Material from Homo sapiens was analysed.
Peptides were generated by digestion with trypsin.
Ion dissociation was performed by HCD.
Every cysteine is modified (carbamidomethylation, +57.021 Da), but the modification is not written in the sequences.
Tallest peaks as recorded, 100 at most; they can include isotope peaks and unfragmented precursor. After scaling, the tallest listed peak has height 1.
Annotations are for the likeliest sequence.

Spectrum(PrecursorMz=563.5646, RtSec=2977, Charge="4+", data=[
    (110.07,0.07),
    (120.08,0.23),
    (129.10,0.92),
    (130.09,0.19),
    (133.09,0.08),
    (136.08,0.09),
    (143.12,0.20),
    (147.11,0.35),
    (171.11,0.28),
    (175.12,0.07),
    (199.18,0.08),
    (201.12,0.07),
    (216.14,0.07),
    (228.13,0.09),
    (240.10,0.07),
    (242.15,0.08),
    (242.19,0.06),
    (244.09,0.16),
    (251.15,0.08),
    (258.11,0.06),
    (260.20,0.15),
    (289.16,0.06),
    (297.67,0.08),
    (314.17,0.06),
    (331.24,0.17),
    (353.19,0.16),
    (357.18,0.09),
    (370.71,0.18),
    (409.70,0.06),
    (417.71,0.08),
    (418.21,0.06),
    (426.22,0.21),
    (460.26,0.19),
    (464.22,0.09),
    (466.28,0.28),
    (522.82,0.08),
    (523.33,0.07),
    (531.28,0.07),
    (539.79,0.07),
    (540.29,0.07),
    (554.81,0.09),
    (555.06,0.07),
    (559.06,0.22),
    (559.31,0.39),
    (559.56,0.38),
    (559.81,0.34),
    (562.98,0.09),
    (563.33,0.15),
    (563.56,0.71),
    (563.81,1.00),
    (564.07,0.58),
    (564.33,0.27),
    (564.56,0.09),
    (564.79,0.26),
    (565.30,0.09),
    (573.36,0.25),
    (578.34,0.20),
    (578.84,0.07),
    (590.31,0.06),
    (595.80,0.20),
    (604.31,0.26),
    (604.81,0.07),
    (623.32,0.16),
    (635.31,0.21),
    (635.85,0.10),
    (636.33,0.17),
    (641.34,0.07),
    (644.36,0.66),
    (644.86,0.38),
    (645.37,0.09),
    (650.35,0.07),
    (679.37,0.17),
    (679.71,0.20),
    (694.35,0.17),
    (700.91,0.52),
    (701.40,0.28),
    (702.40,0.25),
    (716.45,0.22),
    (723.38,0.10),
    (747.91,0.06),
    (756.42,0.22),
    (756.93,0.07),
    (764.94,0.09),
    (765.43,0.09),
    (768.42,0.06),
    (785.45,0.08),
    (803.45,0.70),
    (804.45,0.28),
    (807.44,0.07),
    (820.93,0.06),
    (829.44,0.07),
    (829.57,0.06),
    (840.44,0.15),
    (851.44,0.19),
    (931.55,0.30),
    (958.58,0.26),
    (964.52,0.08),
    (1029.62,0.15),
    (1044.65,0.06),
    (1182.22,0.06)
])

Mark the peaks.
147.11 -> y1 +K | 260.20 -> y2 +L | 331.24 -> y3 +A | 573.36 -> y5 +IE | 803.45 -> y7 +TE | 931.55 -> y8 +K | 1044.65 -> y9 +L | 522.82 -> y9++ | 644.36 -> y11++ +NE | 700.91 -> y12++ +L | 764.94 -> y13++ +Q | 679.37 -> y17+++ | 216.14 -> b2 +SK | 353.19 -> b3 +H | 466.28 -> b4 +L | 297.67 -> b5++ +Q | 723.38 -> b6 +E | 851.44 -> b7 +Q | 426.22 -> b7++ | 964.52 -> b8 +L | 539.79 -> b9++ +N | 604.31 -> b10++ +E | 129.10 -> y1-H2O | 130.09 -> y1-NH3 | 242.19 -> y2-H2O | 785.45 -> y7-H2O | 578.34 -> y10-H2O++ | 635.85 -> y11-NH3++ | 756.42 -> y13-NH3++ | 820.93 -> y14-NH3++ | 289.16 -> b5-NH3++ | 417.71 -> b7-NH3++ | 531.28 -> b9-NH3++ | 595.80 -> b10-NH3++ | 559.06 -> precursor-H2O++++ | 559.31 -> precursor-NH3++++ | 563.56 -> precursor++++ | 228.13 -> internal-LN | 240.10 -> internal-QE-H2O | 244.09 -> internal-NE | 251.15 -> internal-HL | 258.11 -> internal-QE | 314.17 -> internal-IEA | 357.18 -> internal-LNE | 110.07 -> H immonium | 418.21 -> b7-NH3++ iso1 | 523.33 -> y9++ iso1 | 540.29 -> b9++ iso1 | 559.56 -> precursor-NH3++++ iso1 | 559.81 -> precursor-NH3++++ iso2 | 563.81 -> precursor++++ iso1 | 564.07 -> precursor++++ iso2 | 578.84 -> y10-H2O++ iso1 | 604.81 -> b10++ iso1 | 644.86 -> y11++ iso1 | 645.37 -> y11++ iso2 | 679.71 -> y17+++ iso1 | 804.45 -> y7 iso1

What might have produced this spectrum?
SKHLQEQLNELKTEIEALK
Confidence in the match: firm, 99%

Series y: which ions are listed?
y1, y2, y3, y5, y7, y8, y9, y11, y12, y13 and y17.

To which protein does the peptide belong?
Merlin (NF2, P35240), residues 532 to 550.

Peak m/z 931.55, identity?
Identity of m/z 931.55: y8 - the last 8 residues (KTEIEALK), charge 1+.